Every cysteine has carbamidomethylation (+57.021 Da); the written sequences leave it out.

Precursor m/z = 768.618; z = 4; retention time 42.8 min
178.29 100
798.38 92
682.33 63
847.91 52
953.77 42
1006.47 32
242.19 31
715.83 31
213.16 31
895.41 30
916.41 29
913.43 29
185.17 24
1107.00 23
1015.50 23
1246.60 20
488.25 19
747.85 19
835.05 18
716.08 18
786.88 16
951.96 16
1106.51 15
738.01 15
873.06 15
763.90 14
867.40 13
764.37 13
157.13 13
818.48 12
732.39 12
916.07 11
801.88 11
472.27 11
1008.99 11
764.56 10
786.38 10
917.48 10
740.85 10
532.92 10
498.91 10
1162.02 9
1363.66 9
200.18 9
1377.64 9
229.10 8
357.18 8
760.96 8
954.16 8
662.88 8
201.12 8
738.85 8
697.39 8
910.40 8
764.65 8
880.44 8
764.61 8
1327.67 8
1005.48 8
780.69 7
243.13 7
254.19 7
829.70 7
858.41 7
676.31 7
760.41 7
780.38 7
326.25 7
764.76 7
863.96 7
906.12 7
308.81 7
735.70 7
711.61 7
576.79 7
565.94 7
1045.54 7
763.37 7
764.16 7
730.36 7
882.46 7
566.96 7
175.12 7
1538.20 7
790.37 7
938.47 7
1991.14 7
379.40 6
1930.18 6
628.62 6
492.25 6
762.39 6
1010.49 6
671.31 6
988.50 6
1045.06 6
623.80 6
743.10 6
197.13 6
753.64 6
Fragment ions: 175.12 is y1 +R; 676.31 is y6; 1015.50 is y9 +PNK; 576.79 is y10²⁺ +H; 1363.66 is y12 +PN; 682.33 is y12²⁺; 747.85 is y13²⁺ +M; 498.91 is y13³⁺; 798.38 is y14²⁺ +T; 847.91 is y15²⁺ +V; 913.43 is y16²⁺ +M; 1006.47 is y18²⁺ +GE; 671.31 is y18³⁺; 1106.51 is y20²⁺ +GE(me); 738.01 is y20³⁺; 780.69 is y21³⁺ +Q; 835.05 is y22³⁺ +Y; 873.06 is y23³⁺ +N; 916.07 is y24³⁺ +E; 953.77 is y25³⁺ +I; 213.16 is b2 +LV; 326.25 is b3 +I; 732.39 is b6 +ENY; 917.48 is b8 +QG; 1246.60 is b11 +E(me)GE; 1377.64 is b12 +M; 738.85 is y13-H2O²⁺; 1162.02 is y21-NH3²⁺; 185.17 is a2; 764.37 is precursor-NH3⁴⁺; 201.12 is internal-VT; 229.10 is internal-MP; 243.13 is internal-IE; 357.18 is internal-IEN; 916.41 is y24³⁺ 13C; 1107.00 is y20²⁺ 13C
Matches:
1. LVIENYQGE(me)GEMVTMPNHPNKPEMGSR (prob. 85%)
2. something unlisted (prob. 15%)
Chemical formula: C130H207N37O43S3
Monoisotopic mass: 3070.4311 Da
Explained intensity: 50%
Bond coverage: 17 of 26
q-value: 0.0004
Source protein: Glutamine--tRNA ligase (glnS, Q8X9H8)
Observed mass: 3070.443 Da
Stretches of unproven order: L1-V2, G10-E11, P16-N17, P19-K21, P22-S26

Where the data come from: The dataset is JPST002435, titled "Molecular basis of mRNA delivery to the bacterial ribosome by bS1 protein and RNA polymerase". The specimen is from Escherichia coli. Recorded for this sample: fraction: peptide SEC fraction 7. The enzyme used for digestion was trypsin. Note that the data were acquired on Orbitrap Fusion Lumos with HCD fragmentation.